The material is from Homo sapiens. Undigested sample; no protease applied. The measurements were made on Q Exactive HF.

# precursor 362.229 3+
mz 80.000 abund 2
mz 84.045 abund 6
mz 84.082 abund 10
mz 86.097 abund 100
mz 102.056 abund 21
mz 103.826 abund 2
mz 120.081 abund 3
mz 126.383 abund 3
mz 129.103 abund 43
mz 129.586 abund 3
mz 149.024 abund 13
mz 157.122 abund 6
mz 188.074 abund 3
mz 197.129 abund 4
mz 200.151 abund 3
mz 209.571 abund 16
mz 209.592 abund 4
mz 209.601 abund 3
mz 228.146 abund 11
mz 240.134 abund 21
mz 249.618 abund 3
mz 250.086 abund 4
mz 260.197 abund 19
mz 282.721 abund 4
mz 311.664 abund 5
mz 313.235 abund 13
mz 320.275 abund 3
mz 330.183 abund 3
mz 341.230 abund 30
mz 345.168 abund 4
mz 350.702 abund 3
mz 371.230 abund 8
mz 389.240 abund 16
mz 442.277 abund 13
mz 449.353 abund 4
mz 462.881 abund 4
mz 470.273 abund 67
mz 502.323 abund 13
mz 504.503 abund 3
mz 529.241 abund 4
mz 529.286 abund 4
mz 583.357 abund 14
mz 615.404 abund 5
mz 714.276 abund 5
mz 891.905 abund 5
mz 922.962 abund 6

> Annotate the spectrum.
[(260.197, "y2"), (389.240, "y3"), (502.323, "y4"), (615.404, "y5"), (228.146, "b2"), (341.230, "b3"), (470.273, "b4"), (583.357, "b5"), (371.230, "y3-H2O"), (200.151, "a2"), (313.235, "a3"), (442.277, "a4"), (84.045, "imm E-H2O"), (84.082, "imm K-NH3"), (86.097, "imm L/I"), (102.056, "imm E")]

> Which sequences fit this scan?
RAIELLEKL
P(correct): 99%

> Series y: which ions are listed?
y2, y3, y4 and y5.

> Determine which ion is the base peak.
Peak at m/z 86.097, assigned imm L/I: the immonium ion of leucine or isoleucine.

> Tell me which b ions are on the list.
b2, b3, b4 and b5.